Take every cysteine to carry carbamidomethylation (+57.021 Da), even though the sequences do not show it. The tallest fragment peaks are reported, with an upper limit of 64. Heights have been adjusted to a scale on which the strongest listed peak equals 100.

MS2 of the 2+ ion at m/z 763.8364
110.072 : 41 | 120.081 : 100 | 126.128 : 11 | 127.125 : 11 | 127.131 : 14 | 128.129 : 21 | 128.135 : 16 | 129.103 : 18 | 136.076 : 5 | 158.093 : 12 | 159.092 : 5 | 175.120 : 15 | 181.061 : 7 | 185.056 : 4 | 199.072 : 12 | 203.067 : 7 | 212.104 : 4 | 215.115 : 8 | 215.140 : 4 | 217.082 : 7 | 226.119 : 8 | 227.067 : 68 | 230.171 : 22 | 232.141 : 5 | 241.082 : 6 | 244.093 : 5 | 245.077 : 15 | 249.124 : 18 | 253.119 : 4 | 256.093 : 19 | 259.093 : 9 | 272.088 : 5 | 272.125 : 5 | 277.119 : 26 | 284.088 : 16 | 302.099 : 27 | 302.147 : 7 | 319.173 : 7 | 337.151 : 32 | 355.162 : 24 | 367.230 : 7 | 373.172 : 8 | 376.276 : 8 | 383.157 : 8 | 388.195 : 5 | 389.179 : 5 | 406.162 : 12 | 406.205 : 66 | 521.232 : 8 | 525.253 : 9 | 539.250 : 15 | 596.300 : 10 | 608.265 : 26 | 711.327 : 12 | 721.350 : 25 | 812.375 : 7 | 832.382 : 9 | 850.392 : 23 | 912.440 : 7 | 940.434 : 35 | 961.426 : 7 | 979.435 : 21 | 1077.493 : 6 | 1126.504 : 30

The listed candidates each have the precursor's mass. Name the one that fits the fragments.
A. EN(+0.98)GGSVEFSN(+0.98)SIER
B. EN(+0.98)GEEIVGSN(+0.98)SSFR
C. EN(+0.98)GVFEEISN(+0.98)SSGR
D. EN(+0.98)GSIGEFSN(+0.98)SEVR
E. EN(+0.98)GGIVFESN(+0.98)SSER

It is C, EN(+0.98)GVFEEISN(+0.98)SSGR.

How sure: very strong
Interpreted peaks: immonium F at 120.081; b_2-H2O at 227.067; y_4 at 406.205; y_10 at 1126.504; b_3 at 302.099; internal FE at 277.119; y_6 at 608.265; y_7 at 721.350; y_8 at 850.392; y_9 at 979.435; internal FE-CO at 249.124; b_3-H2O at 284.088; y_1 at 175.120; b_2 at 245.077; y_1-NH3 at 158.093; internal FEE at 406.162; internal EE at 259.093; y_8-H2O at 832.382; y_2-NH3 at 215.115; y_5 at 521.232; b_4-H2O at 383.157; y_3-NH3 at 302.147; a_2 at 217.082; internal SN(+0.98) at 203.067; y_9-H2O at 961.426; y_3 at 319.173; internal EE-H2O at 241.082; y_2 at 232.141; y_4-H2O at 388.195; y_4-NH3 at 389.179; internal N(+0.98)GV at 272.125; internal SN(+0.98)-H2O at 185.056